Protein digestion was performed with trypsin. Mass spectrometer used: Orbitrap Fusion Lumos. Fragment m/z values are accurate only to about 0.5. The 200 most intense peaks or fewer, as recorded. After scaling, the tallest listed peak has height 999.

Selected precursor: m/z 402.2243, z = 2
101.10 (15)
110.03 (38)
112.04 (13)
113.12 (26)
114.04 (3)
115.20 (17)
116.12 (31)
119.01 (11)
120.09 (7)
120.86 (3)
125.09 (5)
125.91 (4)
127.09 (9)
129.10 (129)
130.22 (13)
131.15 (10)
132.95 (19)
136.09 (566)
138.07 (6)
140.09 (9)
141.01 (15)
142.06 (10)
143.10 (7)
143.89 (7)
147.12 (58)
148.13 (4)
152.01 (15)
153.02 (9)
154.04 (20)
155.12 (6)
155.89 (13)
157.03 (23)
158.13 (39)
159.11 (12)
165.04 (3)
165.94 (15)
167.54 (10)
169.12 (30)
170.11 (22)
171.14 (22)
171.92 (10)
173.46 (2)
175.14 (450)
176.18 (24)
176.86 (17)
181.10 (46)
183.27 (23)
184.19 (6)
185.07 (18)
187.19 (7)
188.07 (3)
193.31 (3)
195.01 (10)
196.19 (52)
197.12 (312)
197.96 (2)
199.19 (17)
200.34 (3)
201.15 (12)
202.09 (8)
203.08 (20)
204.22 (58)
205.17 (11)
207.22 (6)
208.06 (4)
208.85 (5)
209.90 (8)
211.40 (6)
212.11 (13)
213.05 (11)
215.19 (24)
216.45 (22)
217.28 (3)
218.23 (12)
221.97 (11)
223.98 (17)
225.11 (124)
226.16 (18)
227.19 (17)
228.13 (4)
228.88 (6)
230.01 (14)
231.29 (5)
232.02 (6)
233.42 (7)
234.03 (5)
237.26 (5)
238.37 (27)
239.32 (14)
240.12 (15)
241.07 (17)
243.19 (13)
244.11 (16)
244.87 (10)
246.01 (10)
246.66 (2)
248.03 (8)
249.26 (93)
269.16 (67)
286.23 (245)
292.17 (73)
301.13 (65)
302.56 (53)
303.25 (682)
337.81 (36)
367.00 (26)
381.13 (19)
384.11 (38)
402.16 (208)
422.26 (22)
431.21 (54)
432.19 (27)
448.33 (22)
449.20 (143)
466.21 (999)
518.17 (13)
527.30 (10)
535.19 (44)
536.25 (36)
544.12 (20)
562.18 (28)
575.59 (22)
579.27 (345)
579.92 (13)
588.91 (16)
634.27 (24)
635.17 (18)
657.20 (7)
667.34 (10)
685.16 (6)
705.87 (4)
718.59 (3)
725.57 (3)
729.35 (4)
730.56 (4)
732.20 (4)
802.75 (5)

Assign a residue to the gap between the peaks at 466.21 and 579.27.
A difference of 113.06 is observed; it matches leucine or isoleucine (L/I), residue mass 113.08.

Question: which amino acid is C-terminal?
R (arginine).

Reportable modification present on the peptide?
Yes, specifically cyclisation to pyroglutamate on the N-terminus.

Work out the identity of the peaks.
175.14  y1
466.21  y4
579.27  y5
225.11  b2
157.03  y1-H2O
158.13  y1-NH3
562.18  y5-NH3
448.33  b5-H2O
197.12  a2
449.20  b5-NH3 or y4-NH3
136.09  immonium Y

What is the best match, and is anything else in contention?
(pyro)-QLIAGYR
Certainty: 0.90